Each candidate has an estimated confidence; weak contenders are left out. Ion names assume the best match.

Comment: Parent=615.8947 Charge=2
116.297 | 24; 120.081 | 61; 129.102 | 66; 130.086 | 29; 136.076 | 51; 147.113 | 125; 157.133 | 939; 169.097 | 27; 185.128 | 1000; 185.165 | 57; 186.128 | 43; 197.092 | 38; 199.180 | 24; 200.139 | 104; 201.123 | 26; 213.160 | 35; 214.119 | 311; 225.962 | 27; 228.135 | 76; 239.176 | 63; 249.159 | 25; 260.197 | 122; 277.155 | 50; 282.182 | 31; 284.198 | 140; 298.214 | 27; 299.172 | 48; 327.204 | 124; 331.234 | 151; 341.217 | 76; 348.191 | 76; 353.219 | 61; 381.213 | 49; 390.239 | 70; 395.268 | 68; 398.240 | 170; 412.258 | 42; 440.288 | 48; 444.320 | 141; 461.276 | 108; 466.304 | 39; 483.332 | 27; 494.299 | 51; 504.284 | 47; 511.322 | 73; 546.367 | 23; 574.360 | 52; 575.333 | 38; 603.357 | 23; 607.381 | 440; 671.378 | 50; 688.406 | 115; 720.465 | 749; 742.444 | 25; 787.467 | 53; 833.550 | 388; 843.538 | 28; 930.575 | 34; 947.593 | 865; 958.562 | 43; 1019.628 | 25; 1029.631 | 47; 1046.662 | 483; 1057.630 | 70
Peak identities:
mz,ion
185.128,b2
157.133,a2
947.593,y8
720.465,y6
1046.662,y9
607.381,y5
833.550,y7
214.119,internal VN
398.240,b4
331.234,y3
444.320,y4
284.198,b3
147.113,y1
327.204,internal LVN
260.197,y2
461.276,internal IYLA
200.139,internal NI-28
348.191,internal YLA
341.217,internal NII
228.135,internal NI
511.322,b5
390.239,internal IIY
129.102,y1-18
185.165,internal LV-28
787.467,b7
136.076,Imm-Y
494.299,b5-17
277.155,internal IY
381.213,b4-17
440.288,internal LVNI
504.284,internal NIIY
1029.631,y9-17
213.160,internal LV
930.575,y8-17
130.086,y1-17
483.332,a5
298.214,internal LAL
249.159,internal IY-28
Best hit: ALVNIIYLALK
Estimated confidence: confident
Mods: none
Calculated mass: 1229.7747 Da
Intensity explained: 87%
Cleavages seen: 9 of 10
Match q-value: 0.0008
Peptide ends: one end was not made by the enzyme
Order not fixed by the main ion series: A1-L2

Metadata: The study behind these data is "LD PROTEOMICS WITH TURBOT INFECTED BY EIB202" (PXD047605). The analysed material came from Scophthalmus maximus. Sample details: material: liver lipid droplets; time: 48 hours post-injection; treatment: PBS injection (control). Protease for the digest: trypsin. The instrument in this experiment was Q Exactive HF; ions were fragmented by HCD.